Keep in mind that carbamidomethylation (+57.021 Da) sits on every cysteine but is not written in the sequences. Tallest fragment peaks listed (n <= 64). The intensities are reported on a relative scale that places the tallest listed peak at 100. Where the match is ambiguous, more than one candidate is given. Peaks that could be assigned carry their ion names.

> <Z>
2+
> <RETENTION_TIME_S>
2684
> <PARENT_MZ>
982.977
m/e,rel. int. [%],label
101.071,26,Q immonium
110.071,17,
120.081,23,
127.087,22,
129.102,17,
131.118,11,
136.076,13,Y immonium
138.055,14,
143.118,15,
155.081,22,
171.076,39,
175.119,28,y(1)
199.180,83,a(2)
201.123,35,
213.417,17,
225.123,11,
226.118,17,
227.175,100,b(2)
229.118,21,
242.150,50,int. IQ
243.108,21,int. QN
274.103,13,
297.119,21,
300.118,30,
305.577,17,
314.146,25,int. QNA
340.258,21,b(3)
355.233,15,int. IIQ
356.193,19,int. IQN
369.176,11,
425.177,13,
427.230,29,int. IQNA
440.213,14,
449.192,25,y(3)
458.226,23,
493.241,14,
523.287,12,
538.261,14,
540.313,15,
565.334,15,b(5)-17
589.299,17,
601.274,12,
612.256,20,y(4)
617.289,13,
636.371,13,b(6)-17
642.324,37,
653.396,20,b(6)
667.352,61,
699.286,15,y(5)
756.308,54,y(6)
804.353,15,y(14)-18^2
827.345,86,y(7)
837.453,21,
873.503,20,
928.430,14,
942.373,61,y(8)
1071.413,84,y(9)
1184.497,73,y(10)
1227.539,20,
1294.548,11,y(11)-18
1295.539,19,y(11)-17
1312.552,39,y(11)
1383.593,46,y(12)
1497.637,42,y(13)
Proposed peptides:
#1 LIIQNAQLEDAGSYNCR [0.99]
Mods: only the fixed ones | Formula: C82H133N25O29S | Bonds covered: 14 of 16 | Source protein: Titin (Ttn, A2ASS6) | Position in protein: 14308-14324 | Neutral mass: 1963.939 Da | Residues the ladder does not order: N15-C16

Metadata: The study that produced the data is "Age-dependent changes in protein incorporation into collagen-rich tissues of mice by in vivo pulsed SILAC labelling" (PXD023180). Sample origin: Mus musculus. The sample: treatment: pulsed SILAC heavy lysine diet. Enzyme: trypsin. Peptide fragmentation: HCD.